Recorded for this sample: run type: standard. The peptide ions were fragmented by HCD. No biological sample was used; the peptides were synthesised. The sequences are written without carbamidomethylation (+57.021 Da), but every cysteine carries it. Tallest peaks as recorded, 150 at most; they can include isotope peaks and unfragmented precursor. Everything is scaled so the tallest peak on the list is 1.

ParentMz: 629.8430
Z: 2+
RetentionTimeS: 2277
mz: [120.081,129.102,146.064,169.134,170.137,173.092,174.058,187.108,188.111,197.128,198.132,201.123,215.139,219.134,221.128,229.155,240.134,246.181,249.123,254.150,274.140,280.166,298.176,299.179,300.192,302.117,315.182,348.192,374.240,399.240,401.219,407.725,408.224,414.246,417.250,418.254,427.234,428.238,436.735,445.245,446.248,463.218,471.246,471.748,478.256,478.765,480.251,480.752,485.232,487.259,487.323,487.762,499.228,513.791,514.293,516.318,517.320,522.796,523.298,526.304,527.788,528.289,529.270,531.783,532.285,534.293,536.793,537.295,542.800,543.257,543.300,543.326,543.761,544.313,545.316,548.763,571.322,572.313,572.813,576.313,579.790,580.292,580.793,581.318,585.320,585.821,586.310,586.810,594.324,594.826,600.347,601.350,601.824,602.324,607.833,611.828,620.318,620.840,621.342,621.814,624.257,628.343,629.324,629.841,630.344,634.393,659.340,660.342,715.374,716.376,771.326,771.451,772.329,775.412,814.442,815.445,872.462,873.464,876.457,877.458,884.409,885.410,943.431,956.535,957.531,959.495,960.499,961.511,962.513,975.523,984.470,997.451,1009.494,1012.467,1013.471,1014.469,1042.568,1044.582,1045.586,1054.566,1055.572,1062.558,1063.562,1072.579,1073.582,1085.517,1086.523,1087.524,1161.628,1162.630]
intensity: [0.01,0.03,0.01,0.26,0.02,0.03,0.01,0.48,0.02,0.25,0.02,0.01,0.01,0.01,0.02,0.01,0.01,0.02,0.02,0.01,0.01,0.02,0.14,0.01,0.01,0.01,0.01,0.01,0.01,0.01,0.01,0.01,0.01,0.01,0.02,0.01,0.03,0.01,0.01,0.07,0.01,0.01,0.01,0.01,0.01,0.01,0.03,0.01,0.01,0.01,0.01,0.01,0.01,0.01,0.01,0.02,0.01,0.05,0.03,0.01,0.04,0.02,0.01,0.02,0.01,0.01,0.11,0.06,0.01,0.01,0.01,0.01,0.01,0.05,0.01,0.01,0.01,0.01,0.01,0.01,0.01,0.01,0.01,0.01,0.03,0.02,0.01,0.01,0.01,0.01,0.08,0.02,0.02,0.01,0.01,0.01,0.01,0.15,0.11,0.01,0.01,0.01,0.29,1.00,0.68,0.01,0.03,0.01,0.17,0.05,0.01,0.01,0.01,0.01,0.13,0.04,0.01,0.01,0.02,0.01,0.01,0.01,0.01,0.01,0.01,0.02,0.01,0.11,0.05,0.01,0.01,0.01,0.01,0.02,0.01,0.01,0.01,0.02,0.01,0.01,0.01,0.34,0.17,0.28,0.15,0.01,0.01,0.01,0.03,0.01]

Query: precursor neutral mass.
With 1.00728 as the proton mass, (m/z − 1.00728) × 2 = 1257.671 Da.

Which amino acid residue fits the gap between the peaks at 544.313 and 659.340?
For a gap of 115.027, the match is aspartate (D), with residue mass 115.027.

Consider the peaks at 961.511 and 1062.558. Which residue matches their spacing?
A difference of 101.047 is observed; it matches threonine (T), residue mass 101.048.

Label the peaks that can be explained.
629.841 parent^2; 630.344 parent^2+i; 187.108 y2; 1062.558 y10; 1072.579 b10; 169.134 a2; 197.128 b2; 1063.562 y10+i; 715.374 y7; 1073.582 b10+i; 620.840 parent-H2O^2; 298.176 b3; 814.442 y8; 961.511 y9; 621.342 parent-H2O^2+i; 536.793 b10^2; 600.347 y6; 445.245 b4; 537.295 b10^2+i; 544.313 b5; 962.513 y9+i; 716.376 y7+i; 815.445 y8+i; 527.788 b10-H2O^2; 427.234 b4-H2O; 480.251 b9^2; 659.340 b6; 585.320 b11^2; 1161.628 y11; 417.250 a4; 585.821 b11^2+i; 188.111 y2+i; 528.289 b10-H2O^2+i; 1044.582 a10; 249.123 internal-TF; 280.166 b3-H2O; 198.132 b2+i; 516.318 a5; 601.350 y6+i; 959.495 b9; 170.137 a2+i; 221.128 internal-TF-CO; 531.783 y10^2; 1162.630 y11+i; 545.316 b5+i; 480.752 b9^2+i; 299.179 b3+i; 446.248 b4+i; 660.342 b6+i; 300.192 y3; 1045.586 a10+i; 348.192 internal-VTF; 526.304 b5-H2O; 532.285 y10^2+i; 1054.566 b10-H2O; 120.081 Imm-F; 201.123 internal-VT; 872.462 b8; 428.238 b4-H2O+i; 960.499 b9+i; 414.246 internal-GRSL; 471.246 b9-H2O^2; 1055.572 b10-H2O+i; 517.320 a5+i; 572.313 y11-H2O^2; 576.313 b11-H2O^2; 436.735 b8^2; 463.218 internal-TFVD; 873.464 b8+i; 418.254 a4+i; 581.318 y11^2; 572.813 y11-H2O^2+i; 471.748 b9-H2O^2+i; 407.725 y8^2; 543.326 y5

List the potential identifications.
PVTFVDGRSLPA
P(correct): 99%

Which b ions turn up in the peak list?
b2, b3, b4, b5, b6, b8, b9, b10 and b11.

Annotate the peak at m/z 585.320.
m/z 585.320 represents b11^2, namely the first 11 residues (PVTFVDGRSLP), charge 2+.

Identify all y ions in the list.
y2, y3, y5, y6, y7, y8, y9, y10 and y11.